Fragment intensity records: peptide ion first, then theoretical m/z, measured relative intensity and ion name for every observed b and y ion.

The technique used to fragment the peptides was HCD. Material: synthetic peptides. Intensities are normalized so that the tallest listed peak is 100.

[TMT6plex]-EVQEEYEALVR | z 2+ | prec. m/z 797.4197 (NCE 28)
175.1190 100 y1
274.1874 8 y2
359.2128 96 b1
387.2714 9 y3
458.3085 79 y4
504.7535 6 y8++
586.3398 36 b3
587.3511 19 y5
715.3824 40 b4
750.4145 31 y6
844.4250 68 b5
879.4570 29 y7
1007.4883 23 b6
1008.4996 24 y8
1136.5582 59 y9
1207.5680 33 b8
1235.6266 33 y10
1320.6521 19 b9
1419.7205 7 b10

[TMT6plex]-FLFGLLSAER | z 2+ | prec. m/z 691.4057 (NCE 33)
175.1190 100 y1
304.1616 4 y2
375.1987 5 y3
377.2386 74 b1
462.2307 9 y4
490.3227 47 b2
575.3148 8 y5
637.3911 24 b3
688.3988 5 y6
694.4125 21 b4
745.4203 25 y7
807.4966 29 b5
892.4887 26 y8
920.5807 17 b6
1005.5728 26 y9
1007.6127 9 b7
1078.6498 4 b8
1207.6924 15 b9

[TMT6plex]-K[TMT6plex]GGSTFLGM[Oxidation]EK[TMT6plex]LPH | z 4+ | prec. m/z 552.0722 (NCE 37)
156.0768 59 y1
253.1295 100 y2
294.2177 4 b1++
351.2392 2 b3++
362.2394 5 y4++
366.2136 5 y3
394.7552 5 b4++
426.7607 2 y5++
445.2790 29 b5++
500.2784 1 y6++
518.8132 84 b6++
528.7891 1 y7++
575.3552 45 b7++
585.3311 1 y8++
603.8660 56 b8++
614.0250 74 b11+++
651.7197 49 b12+++
677.3837 9 b9++
723.4715 2 y4
741.9050 6 b10++
852.5141 6 y5
889.5507 2 b5
1036.6191 2 b6
1149.7032 1 b7

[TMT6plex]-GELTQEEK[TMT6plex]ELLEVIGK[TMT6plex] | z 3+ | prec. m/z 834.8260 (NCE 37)
287.1917 5 b1
376.2757 36 y1
416.2343 26 b2
433.2972 63 y2
529.3184 16 b3
546.3813 50 y3
630.3660 12 b4
645.4497 41 y4
687.3875 23 b8++
743.9841 21 y9++
751.9088 68 b9++
758.4246 12 b5
774.4922 35 y5
808.4508 69 b10++
864.9929 49 b11++
873.0267 7 y11++
929.5141 100 b12++
937.0560 5 y12++
979.0483 59 b13++
987.5798 12 y13++
1000.6604 17 y7
1016.5098 15 b7
1035.5903 24 b14++
1044.1218 13 y14++
1064.1011 6 b15++
1108.6432 5 y15++
1129.7030 10 y8
1486.9609 3 y9

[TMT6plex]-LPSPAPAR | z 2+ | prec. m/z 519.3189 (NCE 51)
175.1190 100 y1
246.1561 4 y2
343.2088 28 y3
343.2543 75 b1
414.2459 7 y4
440.3070 9 b2
511.2987 29 y5
527.3391 55 b3
598.3307 10 y6
695.3835 36 y7

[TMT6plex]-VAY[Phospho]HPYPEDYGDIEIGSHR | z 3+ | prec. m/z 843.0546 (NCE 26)
175.1190 12 y1
390.6858 28 b4++
439.2122 10 b5++
456.2314 26 y4
520.7438 100 b6++
569.3154 15 y5
633.7915 12 b8++
643.3054 7 b3
691.3050 33 b9++
698.3580 6 y6
744.3417 53 y13++
772.8367 24 b10++
780.3643 55 b4
811.4421 48 y7
858.8608 23 b12++
874.3997 35 y15++
983.4905 13 y9
1040.4803 25 b6
1146.5538 15 y10
1261.5808 9 y11
1487.6761 45 y13

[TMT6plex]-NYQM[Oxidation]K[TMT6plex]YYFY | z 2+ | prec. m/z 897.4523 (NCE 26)
344.2131 17 b1
507.2765 14 b2
570.3178 14 b5++
635.3350 14 b3
651.8495 41 b6++
733.3812 99 b7++
782.3704 5 b4
806.9153 100 b8++
1012.5341 12 y5
1159.5696 5 y6
1287.6282 9 y7
1450.6914 9 y8

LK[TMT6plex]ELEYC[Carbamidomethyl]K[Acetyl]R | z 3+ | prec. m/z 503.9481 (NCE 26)
175.1190 9 y1
236.1783 9 b2++
253.1312 5 y3++
300.6996 30 b3++
334.6629 25 y4++
345.2245 11 y2
357.2416 17 b4++
399.1842 4 y5++
421.7629 12 b5++
455.7262 10 y6++
471.3492 60 b2
503.2946 46 b6++
505.2551 48 y3
520.2475 2 y7++
600.3918 100 b3
668.3185 83 y4
698.8765 13 y8++
713.4759 9 b4
797.3610 78 y5
842.5185 9 b5
910.4451 9 y6
1039.4877 3 y7

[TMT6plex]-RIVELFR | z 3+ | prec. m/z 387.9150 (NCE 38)
175.1190 76 y1
193.6393 47 b1++
250.1813 4 b2++
299.7155 9 b3++
322.1874 44 y2
364.2368 100 b4++
386.2713 11 b1
420.7789 21 b5++
435.2714 63 y3
499.3554 2 b2
564.3140 70 y4
598.4238 3 b3
663.3824 31 y5
727.4664 16 b4
776.4665 21 y6
840.5505 5 b5